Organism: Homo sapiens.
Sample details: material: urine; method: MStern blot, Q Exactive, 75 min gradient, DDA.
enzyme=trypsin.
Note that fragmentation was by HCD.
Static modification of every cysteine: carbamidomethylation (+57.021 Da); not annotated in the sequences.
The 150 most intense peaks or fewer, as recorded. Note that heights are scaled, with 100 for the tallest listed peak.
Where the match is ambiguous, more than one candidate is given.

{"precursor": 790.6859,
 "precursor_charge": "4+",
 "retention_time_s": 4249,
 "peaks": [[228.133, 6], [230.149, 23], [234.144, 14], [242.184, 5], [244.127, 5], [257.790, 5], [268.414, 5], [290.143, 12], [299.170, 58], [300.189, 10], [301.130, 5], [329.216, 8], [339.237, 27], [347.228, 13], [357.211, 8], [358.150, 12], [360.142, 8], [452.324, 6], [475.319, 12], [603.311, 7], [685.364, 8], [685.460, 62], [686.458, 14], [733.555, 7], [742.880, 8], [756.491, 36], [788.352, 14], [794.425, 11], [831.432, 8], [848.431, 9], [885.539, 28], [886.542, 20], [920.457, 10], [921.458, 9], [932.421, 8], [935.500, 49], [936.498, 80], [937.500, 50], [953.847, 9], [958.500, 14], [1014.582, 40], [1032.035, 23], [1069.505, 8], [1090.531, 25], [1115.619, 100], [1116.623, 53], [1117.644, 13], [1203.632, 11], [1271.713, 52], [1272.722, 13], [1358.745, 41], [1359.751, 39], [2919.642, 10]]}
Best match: SVLGQLGITKVFSNGADLSGVTEEAPLKLSK selected as M+1 (45%) / SVLGQ[+0.9840]LGITKVFSNGADLSGVTEEAPLKLSK (40%)
Source protein: Alpha-1-antitrypsin (SERPINA1, P01009)
Protein positions: 325-355
Taxon: Homo sapiens
Precursor neutral mass: 3158.714 Da (M+1 peak)
Peak annotations, assuming the first: int(TK) 230.149, y2+ 234.144, int(LK) 242.184, int(SGV) 244.127, int(LGQ) 299.170, b3+ 300.189, y3-H2O+ 329.216, int(PLK) 339.237, y3+ 347.228, b4+ 357.211, int(PLKL) 452.324, y4+ 475.319, y6+ 685.460, y6+ 13C 686.458, y7+ 756.491, y8+ 885.539, y8+ 13C 886.542, b19-H2O++ 935.500, y28+++ 953.847, y19++ 958.500, y9+ 1014.582, y20++ 1032.035, y10+ 1115.619, y10+ 13C 1116.623, y12+ 1271.713, y12+ 13C 1272.722, y13+ 1358.745, y13+ 13C 1359.751